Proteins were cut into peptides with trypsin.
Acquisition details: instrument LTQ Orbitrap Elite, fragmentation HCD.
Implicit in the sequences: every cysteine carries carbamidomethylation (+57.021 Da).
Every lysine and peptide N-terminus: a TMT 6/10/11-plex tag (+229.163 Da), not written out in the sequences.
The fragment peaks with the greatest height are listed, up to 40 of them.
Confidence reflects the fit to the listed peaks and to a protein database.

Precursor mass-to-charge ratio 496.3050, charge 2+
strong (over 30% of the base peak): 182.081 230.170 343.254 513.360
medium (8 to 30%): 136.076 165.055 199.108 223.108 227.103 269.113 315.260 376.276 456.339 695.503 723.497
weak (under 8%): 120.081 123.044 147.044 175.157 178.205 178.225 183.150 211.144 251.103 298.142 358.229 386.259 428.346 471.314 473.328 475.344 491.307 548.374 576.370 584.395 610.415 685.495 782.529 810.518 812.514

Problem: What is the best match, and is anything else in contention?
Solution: ILGPLSY (prob. 99%)

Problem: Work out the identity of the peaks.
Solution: {"b(3)": 513.360, "whole tag": 230.170, "y(1)": 182.081, "b(1)": 343.254, "imm Y": 136.076, "b(2)": 456.339, "a(1)": 315.260, "a(5)": 695.503, "y(2)": 269.113, "b(5)": 723.497, "b(4)": 610.415, "int(PL-CO)": 183.150, "a(2)": 428.346, "y(2)-H2O": 251.103, "int(PL)": 211.144}

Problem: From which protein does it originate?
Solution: Lumican (Lum, P51885), residues 297 to 303.

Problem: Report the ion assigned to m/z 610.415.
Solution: The signal at m/z 610.415 is annotated b(4): the first 4 residues (ILGP), charge 1+.

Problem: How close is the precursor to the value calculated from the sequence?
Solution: Since the calculated m/z is 496.3049, the error works out to +0.2 ppm.

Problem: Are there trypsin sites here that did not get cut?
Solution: None present.